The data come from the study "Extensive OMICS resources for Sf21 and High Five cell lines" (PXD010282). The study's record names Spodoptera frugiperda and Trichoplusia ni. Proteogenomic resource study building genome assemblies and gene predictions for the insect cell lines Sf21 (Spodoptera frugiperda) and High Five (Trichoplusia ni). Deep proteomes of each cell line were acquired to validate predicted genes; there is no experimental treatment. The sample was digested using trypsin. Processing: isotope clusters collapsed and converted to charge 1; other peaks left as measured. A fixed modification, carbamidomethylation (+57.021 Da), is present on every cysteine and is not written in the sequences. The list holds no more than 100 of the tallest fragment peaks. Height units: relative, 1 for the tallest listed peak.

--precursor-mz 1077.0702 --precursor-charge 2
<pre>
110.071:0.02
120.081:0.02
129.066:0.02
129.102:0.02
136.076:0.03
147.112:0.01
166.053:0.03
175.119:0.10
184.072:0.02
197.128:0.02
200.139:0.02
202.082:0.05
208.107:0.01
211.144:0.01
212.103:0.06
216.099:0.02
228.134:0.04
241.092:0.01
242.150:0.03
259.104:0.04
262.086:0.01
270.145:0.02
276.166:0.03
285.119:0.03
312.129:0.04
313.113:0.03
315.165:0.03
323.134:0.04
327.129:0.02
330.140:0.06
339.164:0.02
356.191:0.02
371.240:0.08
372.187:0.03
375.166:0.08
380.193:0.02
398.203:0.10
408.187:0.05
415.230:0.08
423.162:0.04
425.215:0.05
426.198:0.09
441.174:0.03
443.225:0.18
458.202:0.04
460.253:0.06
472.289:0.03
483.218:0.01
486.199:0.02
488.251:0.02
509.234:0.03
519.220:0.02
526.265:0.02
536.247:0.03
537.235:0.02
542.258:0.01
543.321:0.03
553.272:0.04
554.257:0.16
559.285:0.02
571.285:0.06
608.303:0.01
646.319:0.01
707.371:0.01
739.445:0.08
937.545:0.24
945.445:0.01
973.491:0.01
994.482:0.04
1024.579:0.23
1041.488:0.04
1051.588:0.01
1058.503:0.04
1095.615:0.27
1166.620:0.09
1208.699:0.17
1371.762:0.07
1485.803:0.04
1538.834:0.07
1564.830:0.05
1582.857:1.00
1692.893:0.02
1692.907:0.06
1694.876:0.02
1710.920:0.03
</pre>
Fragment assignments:
m/z 175.119: y1
m/z 371.240: y3
m/z 472.289: y4
m/z 543.321: y5
m/z 739.445: y7
m/z 937.545: y9
m/z 1024.579: y10
m/z 1095.615: y11
m/z 1208.699: y12
m/z 1371.762: y13
m/z 1485.803: y14
m/z 1582.857: y15
m/z 1710.920: y16
m/z 129.066: b2
m/z 216.099: b3
m/z 330.140: b4
m/z 443.225: b5
m/z 571.285: b6
m/z 945.445: b9
m/z 1692.907: y16-H2O
m/z 312.129: b4-H2O
m/z 313.113: b4-NH3
m/z 425.215: b5-H2O
m/z 426.198: b5-NH3
m/z 553.272: b6-H2O
m/z 554.257: b6-NH3
m/z 415.230: a5
m/z 184.072: internal SN-H2O
m/z 197.128: internal PV
m/z 200.139: internal NL-CO
m/z 202.082: internal SN
m/z 212.103: internal PN
m/z 228.134: internal NL
m/z 241.092: internal GSN-H2O
m/z 242.150: internal LQ
m/z 259.104: internal GSN
m/z 270.145: internal ATP
m/z 315.165: internal SNL
m/z 356.191: internal NLQ
m/z 372.187: internal GSNL
m/z 375.166: internal PNY
m/z 488.251: internal PNYL
m/z 559.285: internal PNYLA
m/z 646.319: internal PNYLAS
m/z 136.076: imm Y
Assignment: AGSNLQPNYLASPTPVATPVR
ID confidence: 0.99
Formula: C95H153N27O30
Theoretical neutral mass: 2152.1277 Da
Precursor mass error: -0.8 ppm
Share of listed intensity explained: 76%
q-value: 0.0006
Residues whose order the peaks leave open: A1-G2, P13-T14, P15-V16, P19-V20